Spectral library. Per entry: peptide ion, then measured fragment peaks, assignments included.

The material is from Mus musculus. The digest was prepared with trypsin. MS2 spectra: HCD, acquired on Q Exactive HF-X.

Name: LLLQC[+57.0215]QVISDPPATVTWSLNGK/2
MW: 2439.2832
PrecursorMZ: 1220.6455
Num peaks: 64
141.181 4
141.292 2
199.180 4 a2+
204.134 4 y2+
227.176 12 b2+
242.150 6 LQ internal
289.097 9 QC[+57.0215] internal
303.939 5
318.177 10 y3+
340.260 5 b3+
355.233 4 LLQ internal
357.286 3
388.165 11 C[+57.0215]QV internal
400.129 5
402.180 5 LQC[+57.0215] internal
417.156 5 QC[+57.0215]Q internal
424.258 2
431.262 5 y4+
468.318 6 b4+
498.223 2
499.198 7
501.251 9 C[+57.0215]QVI internal
515.265 4 LLQC[+57.0215] internal
516.220 5 QC[+57.0215]QV internal
518.293 18 y5+
530.238 4 LQC[+57.0215]Q internal
612.281 7
614.336 5
626.299 2
628.350 7 b5+
629.307 10
643.322 4
697.362 2
703.307 4
704.376 10 y6+
725.366 7
727.421 6
739.384 3 b6-NH3+
742.393 12
753.393 2
756.408 10 b6+
805.420 21 y7+
810.459 2
813.351 2
827.483 4 a7+
831.362 2
838.451 7 b7-NH3+
840.499 3
855.476 26 b7+
904.487 5 y8+
951.536 3 b8-NH3+
968.561 10 b8+
1005.538 6 y9+
1055.593 2 b9+
1152.610 3 b10-H2O+
1170.619 9 b10+
1173.622 6 y11+
1252.673 5 y12-H2O+
1253.658 7 y12-NH3+
1270.681 100 y12+
1385.711 11 y13+
1472.743 22 y14+
1585.816 17 y15+
1684.886 4 y16+
Certainty: 99%